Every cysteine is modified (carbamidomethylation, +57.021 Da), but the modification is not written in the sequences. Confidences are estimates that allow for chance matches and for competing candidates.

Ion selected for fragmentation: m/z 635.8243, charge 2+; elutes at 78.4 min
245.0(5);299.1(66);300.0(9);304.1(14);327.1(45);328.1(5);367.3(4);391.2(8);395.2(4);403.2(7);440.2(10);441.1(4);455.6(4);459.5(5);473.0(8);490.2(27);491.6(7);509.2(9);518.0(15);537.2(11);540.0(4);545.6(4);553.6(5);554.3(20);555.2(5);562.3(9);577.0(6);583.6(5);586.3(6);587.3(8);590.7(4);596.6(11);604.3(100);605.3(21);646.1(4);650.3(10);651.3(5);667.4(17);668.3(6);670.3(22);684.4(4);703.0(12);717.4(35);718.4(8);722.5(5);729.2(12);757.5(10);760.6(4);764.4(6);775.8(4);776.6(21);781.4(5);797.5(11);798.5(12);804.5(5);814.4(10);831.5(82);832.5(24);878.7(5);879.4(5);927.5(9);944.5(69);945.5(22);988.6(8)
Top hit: YYININSVRE (confidence 0.99)
Modified residues: none
Molecular formula: C57H87N15O18
Calculated monoisotopic mass: 1269.6354 Da
Explained intensity: 71%
Cleavages seen: 8 of 9
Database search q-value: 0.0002
Organism: Schizosaccharomyces pombe
Order not fixed by the main ion series: none
Annotation: 304.1 (y2 +RE), 403.2 (y3 +V), 490.2 (y4 +S), 604.3 (y5 +N), 717.4 (y6 +I), 831.5 (y7 +N), 944.5 (y8 +I), 473.0 (y8^2), 327.1 (b2 +YY), 440.2 (b3 +I), 554.3 (b4 +N), 667.4 (b5 +I), 781.4 (b6 +N), 562.3 (b9^2 +SVR), 586.3 (y5-H2O), 587.3 (y5-NH3), 814.4 (y7-NH3), 537.2 (b4-NH3), 650.3 (b5-NH3), 764.4 (b6-NH3), 299.1 (a2), 441.1 (b3 iso1), 555.2 (b4 iso1), 605.3 (y5 iso1), 651.3 (b5-NH3 iso1), 668.3 (b5 iso1), 718.4 (y6 iso1), 832.5 (y7 iso1), 945.5 (y8 iso1)

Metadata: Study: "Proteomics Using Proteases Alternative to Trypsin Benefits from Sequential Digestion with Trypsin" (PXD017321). The origin of the sample is Schizosaccharomyces pombe OY26. The sample: strain: oy26; material: whole cell lysate; extract: in-gel digest with GluC. Proteins were proteolysed with Glu-C. Data were collected with CID fragmentation on LTQ Orbitrap Elite. Fragments were measured at unit resolution, so match them within 0.5 m/z.